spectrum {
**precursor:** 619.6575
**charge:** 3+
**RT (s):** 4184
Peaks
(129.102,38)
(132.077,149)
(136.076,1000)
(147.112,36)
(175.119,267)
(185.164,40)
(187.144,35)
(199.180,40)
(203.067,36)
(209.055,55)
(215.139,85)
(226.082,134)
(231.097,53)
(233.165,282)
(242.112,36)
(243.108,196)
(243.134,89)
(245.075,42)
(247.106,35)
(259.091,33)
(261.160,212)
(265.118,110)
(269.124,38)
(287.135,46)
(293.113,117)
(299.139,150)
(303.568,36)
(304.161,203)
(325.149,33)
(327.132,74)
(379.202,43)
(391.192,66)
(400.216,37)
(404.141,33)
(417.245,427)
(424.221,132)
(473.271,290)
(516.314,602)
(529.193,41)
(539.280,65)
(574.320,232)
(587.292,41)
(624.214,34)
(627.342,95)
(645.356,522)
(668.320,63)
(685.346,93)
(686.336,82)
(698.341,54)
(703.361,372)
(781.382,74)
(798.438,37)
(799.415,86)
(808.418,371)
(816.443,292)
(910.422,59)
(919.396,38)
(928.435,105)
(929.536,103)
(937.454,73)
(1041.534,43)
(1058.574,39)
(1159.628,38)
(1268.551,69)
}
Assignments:
mz,ion
147.112,y1
473.271,y5
574.320,y6
703.361,y7
816.443,y8
929.536,y9
1058.574,y10
1159.628,y11
243.108,b2
698.341,b7
928.435,b9
1041.534,b10
129.102,y1-H2O
685.346,y7-H2O
686.336,y7-NH3
798.438,y8-H2O
799.415,y8-NH3
400.216,y8-NH3++
226.082,b2-NH3
781.382,b8-H2O
910.422,b9-H2O
242.112,internal-PGS
Top hit: NQPGSTLTEILETPASAK
Certainty: 0.99
Intensity explained: 29% | Source protein: IQ motif containing GTPase activating protein 2 (IQGAP2, A0AAA9TLU6) | Taxon: Bos taurus | Measured neutral mass: 1855.951 Da
Probable second peptide in the scan: FLYYSDEEYEVIER (3+), giving y1 175.119, b2 261.160, y2 304.161, y3 417.245, b3 424.221, y4 516.314, y5 645.356, y6 808.418

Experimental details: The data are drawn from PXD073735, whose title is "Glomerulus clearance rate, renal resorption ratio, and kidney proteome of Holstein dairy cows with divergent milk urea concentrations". Origin (species): Bos taurus. The sample: strain: German Holstein; material: kidney cortex and medulla; medium: total mixed ration, 15% crude protein. Proteolysis: trypsin. Recorded on Q Exactive HF.